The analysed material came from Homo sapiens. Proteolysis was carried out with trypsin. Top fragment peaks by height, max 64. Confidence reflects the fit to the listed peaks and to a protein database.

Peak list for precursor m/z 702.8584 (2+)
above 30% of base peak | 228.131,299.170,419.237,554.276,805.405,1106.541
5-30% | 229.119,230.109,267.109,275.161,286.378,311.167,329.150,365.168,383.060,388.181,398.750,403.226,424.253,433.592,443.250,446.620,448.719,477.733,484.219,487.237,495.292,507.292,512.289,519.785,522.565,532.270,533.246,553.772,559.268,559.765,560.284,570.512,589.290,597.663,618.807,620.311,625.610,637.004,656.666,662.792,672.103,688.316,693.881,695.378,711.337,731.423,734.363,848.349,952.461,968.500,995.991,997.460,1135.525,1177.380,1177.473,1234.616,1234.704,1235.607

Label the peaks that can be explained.
* 228.13 = b2
* 299.17 = b3
* 419.24 = y3
* 484.22 = int. AWEP
* 553.77 = y9²⁺
* 559.27 = int. PGFAW
* 589.29 = y10²⁺
* 734.36 = y5
* 805.41 = y6
* 952.46 = y7
* 1106.54 = y9
* 1234.62 = y11

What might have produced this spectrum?
[Carbamidomethyl]-LGAPGFAWEPFR
Posterior probability: 85%
Next best: none

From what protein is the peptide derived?
Fibrosin-1-like protein (FBRSL1, Q9HCM7), residues 888 to 899.

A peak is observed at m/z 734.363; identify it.
m/z: 734.363 | Ion: y5 | Description: the last 5 residues (WEPFR), charge 1+

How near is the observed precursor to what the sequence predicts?
The m/z calculates to 702.8566, so the error is +2.6 ppm.

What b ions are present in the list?
b2 and b3.